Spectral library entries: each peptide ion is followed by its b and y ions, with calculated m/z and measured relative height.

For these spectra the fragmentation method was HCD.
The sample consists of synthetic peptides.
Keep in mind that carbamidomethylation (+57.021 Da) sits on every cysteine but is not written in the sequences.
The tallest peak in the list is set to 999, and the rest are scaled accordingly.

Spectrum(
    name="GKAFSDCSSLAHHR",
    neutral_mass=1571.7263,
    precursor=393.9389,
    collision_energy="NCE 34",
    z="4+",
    mz=[156.593,175.119,186.124,225.122,257.161,260.641,312.178,317.183,360.699,404.215,449.237,484.230,491.261,520.274,606.288,633.358,720.390,807.422],
    intensity=[35,999,377,265,140,339,909,260,444,667,759,133,74,989,160,260,236,147],
    ann=["y2^2+","y1","b2","y3^2+","b3","y4^2+","y2","y5^2+","y6^2+","y7^2+","y3","y8^2+","b5","y4","b6","y5","y6","y7"]
)

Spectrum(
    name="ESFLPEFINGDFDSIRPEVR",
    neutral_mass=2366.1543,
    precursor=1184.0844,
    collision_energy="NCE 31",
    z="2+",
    mz=[175.119,217.082,274.187,364.150,477.234,500.283,574.287,645.826,656.384,702.847,703.330,759.389,769.468,832.923,850.398,856.500,945.971,963.482,971.527,1002.513,1076.047,1077.525,1118.595,1119.563,1134.547,1233.622,1249.573,1290.644,1404.687,1511.669,1517.771,1867.886,1890.934],
    intensity=[323,43,551,315,93,423,29,43,51,66,75,55,32,473,125,999,794,100,45,193,151,29,597,659,26,30,124,52,81,121,31,125,102],
    ann=["y1","b2","y2","b3","b4","y4","b5","y11^2+","y5","y12^2+","b6","y13^2+","y6","y14^2+","b7","y7","y16^2+","b8","y8","y17^2+","y18^2+","b9","y9","y19^2+","b10","y10","b11","y11","y12","b13","y13","b16","y16"]
)

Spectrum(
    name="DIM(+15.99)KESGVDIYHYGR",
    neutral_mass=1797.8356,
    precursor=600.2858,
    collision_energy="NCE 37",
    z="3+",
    mz=[175.119,229.118,232.140,266.635,348.167,376.154,395.204,404.709,462.222,496.224,504.249,511.756,532.263,540.267,583.783,633.291,634.297,648.304,695.326,712.352,720.323,777.345,808.410,876.413,923.437,991.440,1022.505,1079.527,1166.559,1295.601],
    intensity=[215,307,236,513,225,124,812,113,117,10,14,22,999,76,123,51,14,116,847,127,13,46,251,41,343,98,40,79,138,67],
    ann=["y1","b2","y2","y4^2+","y5^2+","b3","y3","y6^2+","y7^2+","b9^2+","b4","y8^2+","y4","y9^2+","y10^2+","b5","b11^2+","y11^2+","y5","y12^2+","b6","b7","y6","b8","y7","b9","y8","y9","y10","y11"]
)

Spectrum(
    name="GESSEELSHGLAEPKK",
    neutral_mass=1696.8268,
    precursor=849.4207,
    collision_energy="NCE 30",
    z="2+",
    mz=[147.113,187.071,274.103,275.208,372.261,501.303,572.340,619.221,669.357,685.424,712.873,732.305,742.446,756.389,776.368,879.505,956.396,966.537,1013.417,1079.621,1126.501,1197.538,1208.663,1326.581,1511.770],
    intensity=[94,143,99,50,999,95,181,95,96,35,159,35,283,481,193,329,130,558,39,260,184,212,189,945,40],
    ann=["y1","b2","b3","y2","y3","y4","y5","b6","y12^2+","y6","y13^2+","b7","y7","y14^2+","b15^2+","y8","b9","y9","b10","y10","b11","b12","y11","b13","y14"]
)

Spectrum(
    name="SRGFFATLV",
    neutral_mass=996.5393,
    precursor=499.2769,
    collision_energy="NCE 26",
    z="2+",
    mz=[118.086,231.170,244.140,298.153,332.218,333.672,384.195,403.255,440.737,448.230,550.324,595.299,666.336,767.383,880.468],
    intensity=[225,339,7,3,28,23,137,6,38,26,2,73,239,999,417],
    ann=["y1","y2","b2","b5^2+","y3","b6^2+","b7^2+","y4","b8^2+","b4","y5","b5","b6","b7","b8"]
)

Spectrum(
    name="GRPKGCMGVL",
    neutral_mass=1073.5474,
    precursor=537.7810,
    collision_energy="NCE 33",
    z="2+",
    mz=[132.102,214.130,231.170,394.189,422.699,439.278,472.234,496.299,656.330,787.370,844.392,861.432,943.460],
    intensity=[538,506,201,173,307,250,943,271,374,267,999,154,311],
    ann=["y1","b2","y2","b7^2+","b8^2+","b4","b9^2+","b5","b6","b7","b8","y8","b9"]
)

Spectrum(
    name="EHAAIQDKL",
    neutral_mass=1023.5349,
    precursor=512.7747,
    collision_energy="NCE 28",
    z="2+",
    mz=[132.102,260.197,267.109,325.666,338.146,375.224,409.183,447.227,448.253,503.282,522.267,616.366,650.326,687.404,758.441,765.353,893.448],
    intensity=[56,242,859,13,342,191,238,201,418,246,254,227,148,379,999,245,41],
    ann=["y1","y2","b2","b6^2+","b3","y3","b4","b8^2+","y8^2+","y4","b5","y5","b6","y6","y7","b7","b8"]
)

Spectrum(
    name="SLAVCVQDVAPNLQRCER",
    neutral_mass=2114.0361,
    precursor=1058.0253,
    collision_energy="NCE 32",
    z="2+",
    mz=[175.119,201.123,272.160,371.229,531.260,572.288,621.822,630.328,679.336,873.413,922.449,957.967,975.479,1072.532,1242.637,1940.932],
    intensity=[206,56,182,61,57,49,999,49,56,95,51,38,39,72,139,39],
    ann=["y1","b2","b3","b4","b5","y9^2+","y10^2+","b6","y11^2+","b8","y15^2+","y16^2+","y7","y8","y10","b17"]
)